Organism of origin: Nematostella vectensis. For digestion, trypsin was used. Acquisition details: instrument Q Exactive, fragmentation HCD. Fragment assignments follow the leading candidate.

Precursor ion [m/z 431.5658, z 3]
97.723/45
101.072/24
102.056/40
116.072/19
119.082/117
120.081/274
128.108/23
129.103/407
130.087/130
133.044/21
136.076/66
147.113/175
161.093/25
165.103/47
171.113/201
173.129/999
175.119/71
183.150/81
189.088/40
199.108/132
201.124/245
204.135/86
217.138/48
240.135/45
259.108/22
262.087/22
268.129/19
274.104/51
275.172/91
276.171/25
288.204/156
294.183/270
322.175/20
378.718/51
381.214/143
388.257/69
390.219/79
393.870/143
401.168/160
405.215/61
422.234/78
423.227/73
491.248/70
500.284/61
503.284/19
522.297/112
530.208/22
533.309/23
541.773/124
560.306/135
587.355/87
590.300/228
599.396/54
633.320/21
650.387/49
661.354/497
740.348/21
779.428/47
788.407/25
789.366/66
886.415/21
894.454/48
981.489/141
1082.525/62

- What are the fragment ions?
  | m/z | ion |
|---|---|
| 147.113 | y1 |
| 294.183 | y2 |
| 423.227 | y3 |
| 522.297 | y4 |
| 650.387 | y5 |
| 779.428 | y6 |
| 390.219 | y6++ |
| 894.454 | y7 |
| 981.489 | y8 |
| 491.248 | y8++ |
| 1082.525 | y9 |
| 541.773 | y9++ |
| 590.300 | y10++ |
| 393.870 | y10+++ |
| 129.103 | y1-H2O |
| 130.087 | y1-NH3 |
| 276.171 | y2-H2O |
| 405.215 | y3-H2O |
| 381.214 | b4-H2O |
| 183.150 | a2 |
| 401.168 | internal PTSD |
| 530.208 | internal PTSDE |
| 102.056 | imm. E |
| 120.081 | imm. F |

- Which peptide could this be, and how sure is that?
  LPTSDEKVEFK
Certainty: 0.99